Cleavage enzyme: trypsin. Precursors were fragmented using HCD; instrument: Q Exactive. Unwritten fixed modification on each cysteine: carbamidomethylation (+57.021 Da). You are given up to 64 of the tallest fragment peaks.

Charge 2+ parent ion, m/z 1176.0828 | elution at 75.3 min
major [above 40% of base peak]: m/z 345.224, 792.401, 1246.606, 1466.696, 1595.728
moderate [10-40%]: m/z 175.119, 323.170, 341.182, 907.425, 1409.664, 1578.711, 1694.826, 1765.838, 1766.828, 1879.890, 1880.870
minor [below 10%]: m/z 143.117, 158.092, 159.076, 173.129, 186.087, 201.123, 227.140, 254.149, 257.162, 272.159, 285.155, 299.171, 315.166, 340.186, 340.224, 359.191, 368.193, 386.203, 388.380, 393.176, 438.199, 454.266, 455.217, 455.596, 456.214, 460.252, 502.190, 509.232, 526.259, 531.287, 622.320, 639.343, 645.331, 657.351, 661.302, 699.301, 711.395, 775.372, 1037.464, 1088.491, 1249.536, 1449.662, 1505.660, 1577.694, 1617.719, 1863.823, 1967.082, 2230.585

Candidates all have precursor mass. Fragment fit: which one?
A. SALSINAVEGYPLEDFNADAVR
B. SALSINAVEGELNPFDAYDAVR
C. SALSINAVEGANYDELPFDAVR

A, that is, SALSINAVEGYPLEDFNADAVR. Count the b and y ions that match: 17 for A, 13 for B and 13 for C.

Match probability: 99%
Annotation: y1-NH3 at 158.09, b2 at 159.08, internal LS-CO at 173.13, y1 at 175.12, internal NA at 186.09, internal LS at 201.12, b3-H2O at 254.15, y2-NH3 at 257.16, b3 at 272.16, internal NAV at 285.16, internal INA at 299.17, internal SIN at 315.17, internal PLE at 340.19, b4-H2O at 341.18, y3 at 345.22, b4 at 359.19, internal SINA at 386.20, b5-H2O at 454.27, y4 at 460.25, y5 at 531.29, b7-H2O at 639.34, y6 at 645.33, b7 at 657.35, y7-NH3 at 775.37, y7 at 792.40, y8 at 907.43, y11 at 1246.61, y12 at 1409.66, y13-NH3 at 1449.66, y13 at 1466.70, y14-NH3 at 1578.71, y14 at 1595.73, y16 at 1765.84, y16+i at 1766.83, y17 at 1879.89